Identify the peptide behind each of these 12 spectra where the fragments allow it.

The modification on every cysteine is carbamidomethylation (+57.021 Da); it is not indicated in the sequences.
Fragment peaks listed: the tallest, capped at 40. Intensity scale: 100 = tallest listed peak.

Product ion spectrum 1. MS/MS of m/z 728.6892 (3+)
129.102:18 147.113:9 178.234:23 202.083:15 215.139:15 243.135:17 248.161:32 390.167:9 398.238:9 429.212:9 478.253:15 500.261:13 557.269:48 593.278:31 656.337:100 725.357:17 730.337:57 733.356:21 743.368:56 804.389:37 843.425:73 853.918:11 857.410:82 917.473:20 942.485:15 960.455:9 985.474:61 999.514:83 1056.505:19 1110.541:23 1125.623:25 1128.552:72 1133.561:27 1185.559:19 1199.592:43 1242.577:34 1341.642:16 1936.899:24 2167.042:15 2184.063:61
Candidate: [Carbamyl]-ERVEVSNQAEGVLHDTETK
Estimated confidence: 50%
Runners-up: other (prob. 50%)
Peak annotations:
129.102 y1-H2O
147.113 y1
202.083 internal SN
248.161 y2
429.212 b7++
478.253 y4
500.261 y9++
557.269 b4
593.278 y5
656.337 b5
725.357 b6-H2O
730.337 y6
743.368 b6
843.425 y7
853.918 b15++
857.410 b7
942.485 y8
960.455 b17-NH3++
985.474 b8
999.514 y9
1056.505 b9
1110.541 y10-H2O
1128.552 y10
1185.559 b10
1199.592 y11
1242.577 b11
1341.642 b12
1936.899 b17
2184.063 parent

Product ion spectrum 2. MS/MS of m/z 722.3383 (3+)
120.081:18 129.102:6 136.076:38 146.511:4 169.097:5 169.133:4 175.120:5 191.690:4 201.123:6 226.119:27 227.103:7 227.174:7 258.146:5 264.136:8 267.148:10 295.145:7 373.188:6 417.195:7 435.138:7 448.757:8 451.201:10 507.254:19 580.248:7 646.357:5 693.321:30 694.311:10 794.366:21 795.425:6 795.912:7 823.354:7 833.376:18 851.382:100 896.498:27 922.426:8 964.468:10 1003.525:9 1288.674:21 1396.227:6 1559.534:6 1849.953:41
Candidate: QYGFTPEVYNLGTGEASSSR at M+2
Estimated confidence: 90%
Matched intensity: 56%
Peak annotations:
120.081 immonium F
136.076 immonium Y
175.120 y1
227.103 internal PE
264.136 a2
417.195 y9-H2O++
507.254 y5
580.248 b5-NH3
693.321 y7
694.311 b6
794.366 y8
823.354 b7
833.376 y9-H2O
851.382 y9
922.426 b8
964.468 y10

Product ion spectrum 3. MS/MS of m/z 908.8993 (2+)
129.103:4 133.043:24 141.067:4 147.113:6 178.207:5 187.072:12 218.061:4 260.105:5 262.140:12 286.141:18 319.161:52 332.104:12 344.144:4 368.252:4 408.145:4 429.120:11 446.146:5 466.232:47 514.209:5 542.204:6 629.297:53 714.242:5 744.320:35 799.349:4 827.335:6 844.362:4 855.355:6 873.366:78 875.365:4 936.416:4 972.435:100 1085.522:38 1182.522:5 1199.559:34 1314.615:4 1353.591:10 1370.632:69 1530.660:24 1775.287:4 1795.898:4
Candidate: ADVCGNNLVEDYFGDK at M+1
Estimated confidence: 99%
Matched intensity: 91%
Peak annotations:
129.103 y1-H2O
133.043 immonium C(cam)
147.113 y1
187.072 b2
218.061 internal CG
260.105 internal VC
262.140 y2
286.141 b3
319.161 y3
332.104 internal CGN
344.144 internal VED
408.145 internal EDY
446.146 internal CGNN
466.232 y4
629.297 y5
744.320 y6
827.335 b8-NH3
844.362 b8
855.355 y7-H2O
873.366 y7
972.435 y8
1085.522 y9
1182.522 y10-NH3
1199.559 y10
1353.591 y12-NH3
1370.632 y12
1530.660 y13

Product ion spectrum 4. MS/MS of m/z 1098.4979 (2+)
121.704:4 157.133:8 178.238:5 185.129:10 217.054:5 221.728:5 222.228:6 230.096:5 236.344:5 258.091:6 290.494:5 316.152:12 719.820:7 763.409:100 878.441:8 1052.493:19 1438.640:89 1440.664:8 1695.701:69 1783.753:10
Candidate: AIVESPCPCESSDPVGFSTR at M+1
Estimated confidence: 90%
Matched intensity: 86%
Peak annotations:
157.133 a2
185.129 b2
230.096 internal PC-CO
258.091 internal PC
316.152 internal VES
719.820 y13++
763.409 y7
878.441 y8
1052.493 y10
1438.640 y13
1695.701 y15

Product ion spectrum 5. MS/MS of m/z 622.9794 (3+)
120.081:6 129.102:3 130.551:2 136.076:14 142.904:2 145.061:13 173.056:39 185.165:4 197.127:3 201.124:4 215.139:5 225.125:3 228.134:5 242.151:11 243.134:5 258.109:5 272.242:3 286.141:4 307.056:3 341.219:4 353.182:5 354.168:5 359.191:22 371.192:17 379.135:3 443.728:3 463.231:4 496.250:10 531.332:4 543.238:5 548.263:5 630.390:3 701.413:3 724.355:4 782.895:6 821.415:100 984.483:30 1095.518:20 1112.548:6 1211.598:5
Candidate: no peptide assigned

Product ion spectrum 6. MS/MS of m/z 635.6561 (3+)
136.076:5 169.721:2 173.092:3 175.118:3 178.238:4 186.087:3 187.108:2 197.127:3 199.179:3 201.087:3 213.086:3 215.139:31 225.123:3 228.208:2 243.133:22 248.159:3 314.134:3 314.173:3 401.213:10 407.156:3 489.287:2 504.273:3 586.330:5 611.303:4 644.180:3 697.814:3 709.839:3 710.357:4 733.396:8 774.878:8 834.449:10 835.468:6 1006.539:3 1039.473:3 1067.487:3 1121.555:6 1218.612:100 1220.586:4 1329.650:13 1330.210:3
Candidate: ELLEAEPDTATFGKPER at M+2
Estimated confidence: 99%
Matched intensity: 75%
Peak annotations:
173.092 internal TA
175.118 y1
201.087 internal EA
213.086 internal PD
215.139 a2
225.123 b2-H2O
243.133 b2
314.134 internal PDT
314.173 internal LEA
401.213 y3
586.330 y5
709.839 y13++
733.396 y6
834.449 y7
1006.539 y9
1121.555 y10
1218.612 y11
1329.650 y12-H2O

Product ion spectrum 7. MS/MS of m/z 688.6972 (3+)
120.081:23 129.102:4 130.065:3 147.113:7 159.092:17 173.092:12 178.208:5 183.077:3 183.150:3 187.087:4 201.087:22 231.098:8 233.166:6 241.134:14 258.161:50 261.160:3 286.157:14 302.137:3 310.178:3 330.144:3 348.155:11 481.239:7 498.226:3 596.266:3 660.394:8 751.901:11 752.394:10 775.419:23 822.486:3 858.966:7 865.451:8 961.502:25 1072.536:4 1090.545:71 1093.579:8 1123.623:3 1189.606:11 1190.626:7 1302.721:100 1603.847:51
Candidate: EAFLTEAPINIIRN[Deamidated]GNYK
Estimated confidence: 98%
Precursor mass error: +0.5 ppm; Matched intensity: 55%
Peak annotations:
120.081 immonium F
129.102 y1-H2O
147.113 y1
173.092 a2
183.077 b2-H2O
201.087 b2
231.098 internal TE
233.166 internal FL-CO
261.160 internal FL
302.137 internal TEA
310.178 y2
330.144 b3-H2O
348.155 b3
481.239 y4
596.266 y5
751.901 y13++
858.966 y15++
865.451 y7
961.502 y8-NH3
1302.721 y11
1603.847 y14

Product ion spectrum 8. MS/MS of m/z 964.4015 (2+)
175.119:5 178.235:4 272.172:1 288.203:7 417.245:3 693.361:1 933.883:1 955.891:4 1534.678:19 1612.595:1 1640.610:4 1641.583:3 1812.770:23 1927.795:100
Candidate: DYDFEQANTEFEELR with a sodium ion in place of a proton (+21.982 Da); the site is not settled
Estimated confidence: 40%
Runners-up: other (prob. 60%)
Peak annotations:
175.119 y1
288.203 y2
417.245 y3
693.361 y5
955.891 parent-NH3++
1534.678 y12
1612.595 a13
1640.610 b13
1812.770 y14
1927.795 parent

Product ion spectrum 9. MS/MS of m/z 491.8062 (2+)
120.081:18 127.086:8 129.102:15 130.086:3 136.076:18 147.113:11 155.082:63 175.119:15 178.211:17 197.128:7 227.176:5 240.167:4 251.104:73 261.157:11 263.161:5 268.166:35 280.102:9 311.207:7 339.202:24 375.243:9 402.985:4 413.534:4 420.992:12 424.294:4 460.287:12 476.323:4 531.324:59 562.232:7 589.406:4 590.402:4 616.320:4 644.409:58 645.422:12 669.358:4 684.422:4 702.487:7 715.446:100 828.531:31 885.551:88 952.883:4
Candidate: PGLALATALR
Estimated confidence: 99%
Precursor mass error: +0.7 ppm; Matched intensity: 64%
Peak annotations:
127.086 a2
155.082 b2
175.119 y1
240.167 a3
268.166 b3
311.207 a4
339.202 b4
460.287 y4
531.324 y5
644.409 y6
715.446 y7
828.531 y8
885.551 y9

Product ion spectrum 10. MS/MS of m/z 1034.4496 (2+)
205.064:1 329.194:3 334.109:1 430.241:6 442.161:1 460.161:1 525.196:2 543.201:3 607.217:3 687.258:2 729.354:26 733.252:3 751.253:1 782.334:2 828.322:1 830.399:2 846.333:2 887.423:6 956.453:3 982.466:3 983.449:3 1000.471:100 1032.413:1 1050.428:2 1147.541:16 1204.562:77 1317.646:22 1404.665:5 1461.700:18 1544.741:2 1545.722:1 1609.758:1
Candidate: GDTGEM[Oxidation]GSIGFP[Oxidation]GTP[Oxidation]GETGPR
Estimated confidence: 75%
Runners-up: other (prob. 25%)
Peak annotations:
205.064 internal M[Oxidation]G
329.194 y3
334.109 internal GEM[Oxidation]
430.241 y4
442.161 b5-H2O
543.201 b6-CH4SO
687.258 b8-CH4SO
729.354 y7
733.252 b8-H2O
751.253 b8
830.399 y8
846.333 b9-H2O
887.423 y9
982.466 y10-H2O
983.449 y10-NH3
1000.471 y10
1050.428 b11-H2O
1147.541 y11
1204.562 y12
1317.646 y13
1404.665 y14
1461.700 y15
1544.741 y16-CH4SO

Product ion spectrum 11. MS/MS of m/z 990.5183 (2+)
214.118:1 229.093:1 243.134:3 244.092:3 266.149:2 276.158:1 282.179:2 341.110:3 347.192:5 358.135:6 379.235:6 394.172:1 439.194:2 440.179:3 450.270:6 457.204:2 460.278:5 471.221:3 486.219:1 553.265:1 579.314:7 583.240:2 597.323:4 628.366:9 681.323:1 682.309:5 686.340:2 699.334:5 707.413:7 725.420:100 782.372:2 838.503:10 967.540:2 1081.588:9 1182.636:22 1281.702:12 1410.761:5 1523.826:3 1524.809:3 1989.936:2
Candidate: VNGGELEVTNELPPALAEK
Estimated confidence: 99%
Precursor mass error: +0.5 ppm; Matched intensity: 91%
Peak annotations:
214.118 b2
229.093 internal NGG
243.134 internal EL
244.092 internal NE
266.149 internal PPA
276.158 y2
282.179 internal PAL
347.192 y3
358.135 internal NGGE
379.235 internal LPPA
439.194 b5-H2O
440.179 b5-NH3
450.270 internal PPALA
457.204 b5
460.278 y4
553.265 b6-NH3
579.314 internal PPALAE
628.366 y6
681.323 b7-H2O
682.309 b7-NH3
699.334 b7
707.413 y7-H2O
725.420 y7
838.503 y8
967.540 y9
1081.588 y10
1182.636 y11
1281.702 y12
1410.761 y13
1523.826 y14

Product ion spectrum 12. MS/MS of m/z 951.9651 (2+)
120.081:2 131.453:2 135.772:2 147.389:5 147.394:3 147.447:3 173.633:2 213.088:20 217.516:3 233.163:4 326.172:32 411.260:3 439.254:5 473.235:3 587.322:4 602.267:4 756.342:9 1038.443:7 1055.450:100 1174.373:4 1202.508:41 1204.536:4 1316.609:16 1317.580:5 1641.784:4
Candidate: LFPDILFPSDSNEHNR at M+2
Estimated confidence: 75%
Runners-up: other (prob. 25%)
Peak annotations:
120.081 immonium F
213.088 internal PD
233.163 a2
326.172 internal PDI
439.254 internal PDIL
473.235 b4
756.342 y6
1038.443 y9-NH3
1055.450 y9
1202.508 y10

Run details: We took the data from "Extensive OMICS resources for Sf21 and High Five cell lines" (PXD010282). Organisms in this study: Spodoptera frugiperda and Trichoplusia ni. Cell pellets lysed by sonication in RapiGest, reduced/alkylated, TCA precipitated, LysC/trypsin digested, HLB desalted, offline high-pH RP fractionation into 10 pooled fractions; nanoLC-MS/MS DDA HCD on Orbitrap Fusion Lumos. The proteins had been digested by trypsin. Note that fragments of known charge are reported as if singly charged.